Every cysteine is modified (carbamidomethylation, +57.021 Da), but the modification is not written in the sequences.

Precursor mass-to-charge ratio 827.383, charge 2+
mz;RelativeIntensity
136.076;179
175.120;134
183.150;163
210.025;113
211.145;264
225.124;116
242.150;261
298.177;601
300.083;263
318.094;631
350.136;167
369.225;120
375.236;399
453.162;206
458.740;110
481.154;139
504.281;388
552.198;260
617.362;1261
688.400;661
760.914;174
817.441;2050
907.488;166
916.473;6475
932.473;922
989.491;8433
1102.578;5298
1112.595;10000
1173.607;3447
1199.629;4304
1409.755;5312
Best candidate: DSDYALGDEALETVR (0.99)
Modified residues: none
Bonds covered: 11 of 14
Order not fixed by the main ion series: D1-D3, T13-V14
Marked peaks: 136.076 imm. Y | 175.120 y1 | 242.150 internal-ALG | 300.083 b3-H2O | 318.094 b3 | 350.136 internal-DYA | 375.236 y3 | 453.162 a4 | 481.154 b4 | 504.281 y4 | 552.198 b5 | 617.362 y5 | 688.400 y6 | 817.441 y7 | 932.473 y8 | 989.491 y9 | 1102.578 y10 | 1173.607 y11

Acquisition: Species in the dataset: Toxoplasma gondii RH and Toxoplasma gondii PRU. Sample conditions: genotype: HA-Flag-tagged MORC, ku80 knockout; material: parasite cell extract, affinity purified eluate gel band; treatment: anti-FLAG pull-down of MORC. Digestion: trypsin.